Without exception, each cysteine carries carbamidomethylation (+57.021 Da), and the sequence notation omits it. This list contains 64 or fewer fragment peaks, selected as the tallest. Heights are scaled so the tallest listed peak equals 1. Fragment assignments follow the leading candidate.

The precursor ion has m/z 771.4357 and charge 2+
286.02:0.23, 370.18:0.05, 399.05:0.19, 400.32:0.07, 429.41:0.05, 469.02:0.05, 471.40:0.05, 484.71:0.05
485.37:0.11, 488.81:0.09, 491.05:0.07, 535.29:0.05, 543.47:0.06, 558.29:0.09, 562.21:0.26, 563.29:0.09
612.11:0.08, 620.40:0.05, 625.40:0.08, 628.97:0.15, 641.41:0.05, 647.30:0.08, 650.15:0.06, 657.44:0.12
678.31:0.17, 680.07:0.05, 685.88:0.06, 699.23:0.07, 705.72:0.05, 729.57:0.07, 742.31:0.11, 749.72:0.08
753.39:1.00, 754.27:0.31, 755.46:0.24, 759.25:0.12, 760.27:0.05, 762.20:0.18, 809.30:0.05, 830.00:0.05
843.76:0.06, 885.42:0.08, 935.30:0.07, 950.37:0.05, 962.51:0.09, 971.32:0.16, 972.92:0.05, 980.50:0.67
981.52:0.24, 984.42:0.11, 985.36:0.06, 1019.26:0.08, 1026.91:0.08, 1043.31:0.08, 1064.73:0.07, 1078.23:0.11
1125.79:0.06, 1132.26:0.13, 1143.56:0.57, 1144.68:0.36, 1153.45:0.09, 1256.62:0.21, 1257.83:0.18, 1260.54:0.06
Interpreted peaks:
558.29 → y(4)
657.44 → y(5) +V
980.50 → y(8) +PIL
1143.56 → y(9) +Y
1256.62 → y(10) +I
628.97 → y(10) 2+
678.31 → y(11) 2+ +V
286.02 → b(3) +DAV
399.05 → b(4) +I
562.21 → b(5) +Y
885.42 → b(8) +PIL
984.42 → b(9) +V
1260.54 → b(11) +EF
753.39 → y(6)-NH3
962.51 → y(8)-H2O
762.20 → precursor-H2O 2+
563.29 → b(5) M+1
754.27 → y(6)-NH3 M+1
981.52 → y(8) M+1
985.36 → b(9) M+1
1144.68 → y(9) M+1
Hits:
  DAVIYPILVEFTR[Label:13C(6)] [99%]
Explained intensity: 61%
Protein match: Hypoxia up-regulated protein 1 (Hyou1, Q9JKR6)
Residues whose order the peaks leave open: D1-A2, P6-L8, E10-F11, T12-R13

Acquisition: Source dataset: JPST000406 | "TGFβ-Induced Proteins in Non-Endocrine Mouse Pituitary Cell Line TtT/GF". The material is from Mus musculus. Enzymatic digestion was performed using trypsin. Analysis was carried out on LTQ Orbitrap. Fragments were measured at unit resolution, so match them within 0.5 m/z.